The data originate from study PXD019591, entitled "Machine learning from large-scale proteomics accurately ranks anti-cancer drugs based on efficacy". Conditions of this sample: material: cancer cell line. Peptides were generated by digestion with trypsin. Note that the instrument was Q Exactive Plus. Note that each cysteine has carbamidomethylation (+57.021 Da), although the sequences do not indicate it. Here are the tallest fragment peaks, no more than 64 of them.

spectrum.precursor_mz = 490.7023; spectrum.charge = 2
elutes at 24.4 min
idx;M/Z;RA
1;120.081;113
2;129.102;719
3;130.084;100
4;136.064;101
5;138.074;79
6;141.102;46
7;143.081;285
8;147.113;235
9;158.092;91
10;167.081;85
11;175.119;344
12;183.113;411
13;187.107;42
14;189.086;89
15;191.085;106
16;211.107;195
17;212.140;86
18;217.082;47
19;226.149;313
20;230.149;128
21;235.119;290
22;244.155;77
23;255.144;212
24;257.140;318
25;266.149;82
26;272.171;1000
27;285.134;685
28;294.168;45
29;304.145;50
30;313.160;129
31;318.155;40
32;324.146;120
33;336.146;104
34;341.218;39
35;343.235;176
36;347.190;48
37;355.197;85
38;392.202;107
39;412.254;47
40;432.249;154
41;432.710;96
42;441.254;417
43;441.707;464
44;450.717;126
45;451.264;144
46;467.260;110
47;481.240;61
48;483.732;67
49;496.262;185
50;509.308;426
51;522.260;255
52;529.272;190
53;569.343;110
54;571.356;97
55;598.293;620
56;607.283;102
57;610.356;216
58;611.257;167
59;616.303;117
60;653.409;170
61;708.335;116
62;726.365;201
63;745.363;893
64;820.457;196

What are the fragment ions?
175.119 → y1 +R
272.171 → y2 +P
529.272 → y4 +QE
285.134 → b2 +HF
158.092 → y1-NH3
255.144 → y2-NH3
598.293 → y5-H3PO4
745.363 → y6-H3PO4
611.257 → b5-H3PO4
257.140 → a2
441.707 → p-H3PO4²⁺
120.081 → imm F

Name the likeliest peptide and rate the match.
HFS[Phospho]QEPR
Certainty: very high, 99%
Also possible: none found